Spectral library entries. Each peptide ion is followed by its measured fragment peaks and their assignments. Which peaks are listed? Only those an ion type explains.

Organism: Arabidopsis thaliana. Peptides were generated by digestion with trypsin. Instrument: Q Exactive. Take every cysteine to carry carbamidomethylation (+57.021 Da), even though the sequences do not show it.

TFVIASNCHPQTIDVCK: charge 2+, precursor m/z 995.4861
221.130 61 a2
249.125 100 b2
289.134 8 y2-H2O
307.145 56 y2
348.193 78 b3
406.215 26 y3
461.274 7 b4
521.243 32 y4
634.327 8 y5
960.491 64 y8
1458.655 24 y12
1529.695 43 y13
1584.761 11 b14
Match probability: 99%

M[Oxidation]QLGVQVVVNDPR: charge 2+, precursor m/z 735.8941
175.120 12 y1
212.104 5 b2-CH4SO
228.136 1 int VQ
255.147 2 y2-NH3
259.075 5 b2-NH3
272.173 100 y2
276.103 19 b2
325.190 7 b3-CH4SO
382.211 3 b4-CH4SO
389.187 15 b3
446.208 4 b4
501.248 3 y4
517.281 2 a5
545.279 3 b5
600.314 5 y5
673.336 3 b6
699.381 9 y6
909.486 3 y8-NH3
926.510 15 y8
1025.587 4 y9
1082.601 24 y10
1195.692 9 y11
Match probability: 99%

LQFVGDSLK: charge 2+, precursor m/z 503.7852
120.082 29 imm. F
129.103 20 y1-H2O
130.087 8 y1-NH3
147.113 20 y1
225.124 33 b2-NH3
242.151 50 b2
260.090 5 int GDS
347.229 29 y3
438.235 20 y8-H2O++
519.283 54 y5
618.344 39 y6
747.406 7 y7-H2O
765.421 100 y7
876.451 26 y8-NH3
Match probability: 99%

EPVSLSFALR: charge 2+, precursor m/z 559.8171
120.082 73 imm. F
158.093 5 y1-NH3
159.113 18 int VS-CO
169.098 20 int VS-H2O
169.134 7 int PV-CO
173.130 8 int SL-CO
175.120 39 y1
187.108 19 int VS
197.129 14 int PV
199.108 6 a2
201.124 32 int SL
209.093 32 b2-H2O
288.204 6 y2
359.242 7 y3
395.192 8 b4-H2O
506.311 22 y4
593.342 100 y5
706.432 37 y6
793.462 98 y7
892.528 33 y8
Match probability: 99%